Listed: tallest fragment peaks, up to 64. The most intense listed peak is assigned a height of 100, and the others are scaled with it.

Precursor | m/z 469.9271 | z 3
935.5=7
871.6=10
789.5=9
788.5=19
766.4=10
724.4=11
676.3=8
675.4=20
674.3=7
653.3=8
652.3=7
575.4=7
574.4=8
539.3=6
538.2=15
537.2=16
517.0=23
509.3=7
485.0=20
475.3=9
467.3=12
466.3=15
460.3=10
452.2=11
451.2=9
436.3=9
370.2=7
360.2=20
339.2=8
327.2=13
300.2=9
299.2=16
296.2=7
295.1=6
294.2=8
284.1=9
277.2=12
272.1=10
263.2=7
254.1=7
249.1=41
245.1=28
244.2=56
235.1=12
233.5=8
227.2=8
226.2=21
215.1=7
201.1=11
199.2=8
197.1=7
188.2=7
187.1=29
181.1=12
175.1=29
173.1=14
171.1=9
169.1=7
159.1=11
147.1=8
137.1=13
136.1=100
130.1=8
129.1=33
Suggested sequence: YIVPM(+15.99)ITVDGKR
How sure: 0.99
Alternatives: none
Molecular formula: C63H106N16O18S
Share of listed intensity explained: 33%
Bond coverage: 9 of 11
Taxon: Mus musculus
Observed mass: 1406.759 Da
Stretches of unproven order: Y1-I2, G10-K11
Peaks accounted for: 136.1 is imm Y | 175.1 is y1 | 249.1 is a2 | 277.2 is b2 | 360.2 is y3 | 475.3 is y4 | 517.0 is y9^2+ | 574.4 is y5 | 675.4 is y6 | 676.3 is y6 M+1 | 788.5 is y7 | 789.5 is y7 M+1 | 935.5 is y8

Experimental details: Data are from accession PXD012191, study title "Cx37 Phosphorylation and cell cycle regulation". Taxon: Mus musculus. Recorded for this sample: strain: iRin37-WT (rat insulinoma cell line); material: cells, immunoprecipitated Cx37 gel band; genotype: doxycycline-inducible wild type Cx37; time: 24 h doxycycline induction; extract: Cx37 immunoprecipitation, in-gel trypsin digest. Analysis was carried out on Orbitrap Fusion Lumos. The fragment scans are low resolution (about ±0.5 m/z).